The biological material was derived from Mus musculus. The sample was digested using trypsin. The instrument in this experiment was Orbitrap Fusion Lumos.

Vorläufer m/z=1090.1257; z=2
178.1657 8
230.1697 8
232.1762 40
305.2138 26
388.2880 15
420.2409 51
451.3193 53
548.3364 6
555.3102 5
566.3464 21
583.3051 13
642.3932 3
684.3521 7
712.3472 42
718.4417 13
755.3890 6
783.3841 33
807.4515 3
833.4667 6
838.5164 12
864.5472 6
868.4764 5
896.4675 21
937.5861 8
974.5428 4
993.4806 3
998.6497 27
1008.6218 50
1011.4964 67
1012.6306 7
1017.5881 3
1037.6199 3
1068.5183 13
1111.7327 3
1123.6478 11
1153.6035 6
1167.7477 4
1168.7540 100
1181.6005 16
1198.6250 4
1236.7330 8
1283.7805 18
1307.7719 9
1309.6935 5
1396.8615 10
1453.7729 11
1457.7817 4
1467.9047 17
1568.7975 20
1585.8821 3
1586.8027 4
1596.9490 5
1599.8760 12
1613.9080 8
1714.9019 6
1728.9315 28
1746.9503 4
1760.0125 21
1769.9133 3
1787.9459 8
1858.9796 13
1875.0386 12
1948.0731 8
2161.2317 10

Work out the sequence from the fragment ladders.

Precursor: m/z 1090.1257; charge: 2+; neutral mass: 2178.237 Da.

y ions: C-terminus first, starting mass water plus a proton (19.018):
y1 451.3193: +432.3015 = K(+304.21)
y2 566.3464: +115.0271 = D
y3 998.6497: +432.3033 = K(+304.21)
y4 1111.7327: +113.0830 = L/I
y5 1168.7540: +57.0213 = G
y6 1283.7805: +115.0265 = perhaps D
y7 1396.8615: +113.0810 = L/I
y8 1467.9047: +71.0432 = A
y9 1596.9490: +129.0443 = E
y10 1760.0125: +163.0635 = Y
Final y -> MH+: 419.23 = D with the terminal +304.21

Beginning at a proton (1.007), read the b ions from the N-terminus:
b1 420.2409: +419.2336 = D with the terminal +304.21
b2 583.3051: +163.0642 = Y
b3 712.3472: +129.0421 = E
b4 783.3841: +71.0369 = A
b5 896.4675: +113.0834 = L/I
b6 1011.4964: +115.0289 = perhaps D
b7 1068.5183: +57.0219 = G
b8 1181.6005: +113.0822 = L/I
b9 1613.9080: +432.3075 = K(+304.21)
b10 1728.9315: +115.0235 = D
What remains between the final b ion and the whole peptide (MH+, less water)? 432.30 = K(+304.21)

That gives (tmtpro)-DYEAL[115.0289]GLK(tmtpro)DK(tmtpro); these steps do not settle the rest. Any L could be I.

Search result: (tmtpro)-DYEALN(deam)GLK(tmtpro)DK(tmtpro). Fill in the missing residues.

115.0289: N(deam), 115.027 by calculation
Peptide mass: 2178.235 Da (calculated).

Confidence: secure, 99%
Fragment ions: 451.3193 y1; 566.3464 y2; 998.6497 y3; 1111.7327 y4; 1168.7540 y5; 1283.7805 y6; 642.3932 y6++; 1396.8615 y7; 1467.9047 y8; 1596.9490 y9; 1760.0125 y10; 420.2409 b1; 583.3051 b2; 712.3472 b3; 783.3841 b4; 896.4675 b5; 1011.4964 b6; 1068.5183 b7; 1181.6005 b8; 1613.9080 b9; 807.4515 b9++; 1728.9315 b10; 548.3364 y2-H2O; 993.4806 b6-H2O; 555.3102 a2; 684.3521 a3; 755.3890 a4; 868.4764 a5; 1153.6035 a8; 718.4417 int. N(deam)GLK(tmtpro); 305.2138 whole tag